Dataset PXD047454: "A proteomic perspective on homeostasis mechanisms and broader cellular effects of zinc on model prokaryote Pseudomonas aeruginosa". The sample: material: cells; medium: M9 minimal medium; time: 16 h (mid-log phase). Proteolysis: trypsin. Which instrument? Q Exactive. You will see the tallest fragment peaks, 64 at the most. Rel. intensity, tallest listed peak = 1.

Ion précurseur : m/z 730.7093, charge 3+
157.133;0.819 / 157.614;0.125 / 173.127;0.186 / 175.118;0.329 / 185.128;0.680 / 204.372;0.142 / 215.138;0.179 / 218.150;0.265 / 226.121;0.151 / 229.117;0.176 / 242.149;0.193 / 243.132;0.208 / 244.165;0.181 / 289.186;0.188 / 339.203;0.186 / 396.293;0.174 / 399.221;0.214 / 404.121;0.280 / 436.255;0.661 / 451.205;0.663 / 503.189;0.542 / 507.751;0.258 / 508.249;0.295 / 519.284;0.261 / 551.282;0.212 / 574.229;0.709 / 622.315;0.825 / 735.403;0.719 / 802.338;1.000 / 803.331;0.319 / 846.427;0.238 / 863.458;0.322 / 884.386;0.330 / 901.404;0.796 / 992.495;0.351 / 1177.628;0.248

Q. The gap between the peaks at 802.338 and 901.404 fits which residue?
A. Spacing 99.066 -> valine (V), residue mass 99.068.

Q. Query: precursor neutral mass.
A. In daltons, 2189.106, from (m/z − 1.00728) × 3.

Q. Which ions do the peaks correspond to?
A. 218.150 -> y(2) +AK, 289.186 -> y(3) +A, 436.255 -> y(4) +F, 551.282 -> y(5) +D, 622.315 -> y(6) +A, 735.403 -> y(7) +L, 863.458 -> y(8) +Q, 992.495 -> y(9) +E, 404.121 -> b(3) +C[Carbamidomethyl]EN, 503.189 -> b(4) +V, 574.229 -> b(5) +A, 802.338 -> b(7) +ID, 901.404 -> b(8) +V, 846.427 -> y(8)-NH3, 884.386 -> b(8)-NH3, 157.133 -> internal AI-CO, 185.128 -> internal AI, 215.138 -> internal LE-CO, 229.117 -> internal ID, 242.149 -> internal QL, 243.132 -> internal LE, 399.221 -> internal VAID

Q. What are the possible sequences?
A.
* C[Carbamidomethyl]ENVAIDVLALEQLADFAAK [very strong]